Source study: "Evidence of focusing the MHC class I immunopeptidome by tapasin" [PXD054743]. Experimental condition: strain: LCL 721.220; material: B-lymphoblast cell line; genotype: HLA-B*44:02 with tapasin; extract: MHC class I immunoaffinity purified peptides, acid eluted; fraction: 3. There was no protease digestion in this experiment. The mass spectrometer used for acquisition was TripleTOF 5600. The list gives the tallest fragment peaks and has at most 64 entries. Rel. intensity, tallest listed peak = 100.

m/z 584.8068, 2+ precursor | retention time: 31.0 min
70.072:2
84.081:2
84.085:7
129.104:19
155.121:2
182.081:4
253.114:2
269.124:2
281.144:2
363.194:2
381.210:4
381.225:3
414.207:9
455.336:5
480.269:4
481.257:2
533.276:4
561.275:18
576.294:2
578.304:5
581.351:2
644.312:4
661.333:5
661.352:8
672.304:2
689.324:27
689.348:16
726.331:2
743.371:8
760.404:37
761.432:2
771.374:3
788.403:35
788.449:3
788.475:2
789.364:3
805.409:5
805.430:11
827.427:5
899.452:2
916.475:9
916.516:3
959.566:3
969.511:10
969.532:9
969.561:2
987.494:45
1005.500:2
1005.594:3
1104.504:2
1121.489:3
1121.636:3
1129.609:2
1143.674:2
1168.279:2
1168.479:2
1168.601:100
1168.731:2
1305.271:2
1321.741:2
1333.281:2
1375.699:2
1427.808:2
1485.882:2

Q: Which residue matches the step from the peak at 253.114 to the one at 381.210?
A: Difference 128.096, in line with lysine (K) (residue mass 128.095).

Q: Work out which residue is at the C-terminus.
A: The residue is tyrosine (Y).

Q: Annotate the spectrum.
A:
y1 +Y: 182.08
y2 +A: 253.11
y3 +K: 381.21
b4: 414.21
b5 +F: 561.28
b5(2+): 281.14
b6 +Q: 689.35
b7 +V: 788.40
b8 +K: 916.52
b2-NH3: 269.12
b6-NH3: 672.30
b7-NH3: 771.37
b9-H2O: 969.53
a7: 760.40
precursor-NH3(2+): 576.29
precursor: 1168.60
imm. K-NH3: 84.08

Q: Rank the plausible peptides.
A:
#1 REAGFQVKAY [high]